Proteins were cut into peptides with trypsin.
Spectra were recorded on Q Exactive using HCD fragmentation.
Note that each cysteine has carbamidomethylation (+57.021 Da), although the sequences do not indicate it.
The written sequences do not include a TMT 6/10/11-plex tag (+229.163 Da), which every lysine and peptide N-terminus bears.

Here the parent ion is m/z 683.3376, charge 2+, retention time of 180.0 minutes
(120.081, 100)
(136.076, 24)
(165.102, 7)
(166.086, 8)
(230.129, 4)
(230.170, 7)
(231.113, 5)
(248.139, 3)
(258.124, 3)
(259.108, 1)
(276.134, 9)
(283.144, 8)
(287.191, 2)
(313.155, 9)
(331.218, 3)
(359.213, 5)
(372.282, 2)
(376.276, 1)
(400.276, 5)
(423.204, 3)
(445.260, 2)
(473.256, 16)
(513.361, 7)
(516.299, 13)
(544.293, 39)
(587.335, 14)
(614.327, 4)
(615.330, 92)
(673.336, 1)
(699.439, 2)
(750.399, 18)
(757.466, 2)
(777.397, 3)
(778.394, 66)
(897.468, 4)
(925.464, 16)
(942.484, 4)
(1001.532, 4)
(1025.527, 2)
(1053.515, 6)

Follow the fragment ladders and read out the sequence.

The uncharged mass of the precursor at m/z 683.3376 (2+) is 1364.661 Da.

Here is the b series, read from the N-terminus and starting from a proton (1.007):
b1 359.213: +358.206 = E with the terminal +229.16
b2 473.256: +114.043 = N
b3 544.293: +71.037 = A
b4 615.330: +71.037 = A
b5 778.394: +163.064 = Y
b6 925.464: +147.070 = F
b7 1053.515: +128.051 = Q
Interval from the last b ion to the full peptide (MH+ less H2O): 294.14 = a mass that would fit F + F

These steps get as far as ENAAYFQ{294.14}, leaving the gaps open.

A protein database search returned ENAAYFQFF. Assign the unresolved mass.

- FF: calculated 294.137, observed 294.14
Its calculated mass is 1364.660 Da, and the precursor gives 1364.661.

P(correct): 0.99
Peak identities:
* 120.081 = F immonium
* 615.330 = b4
* 778.394 = b5
* 544.293 = b3
* 136.076 = Y immonium
* 750.399 = a5
* 473.256 = b2
* 925.464 = b6
* 587.335 = a4
* 516.299 = a3
* 313.155 = y2
* 276.134 = internal FQ
* 166.086 = y1
* 230.170 = intact tag
* 1053.515 = b7
* 359.213 = b1
* 897.468 = a6
* 331.218 = a1
* 248.139 = internal FQ-28
* 423.204 = y3-18
* 1025.527 = a7
* 445.260 = a2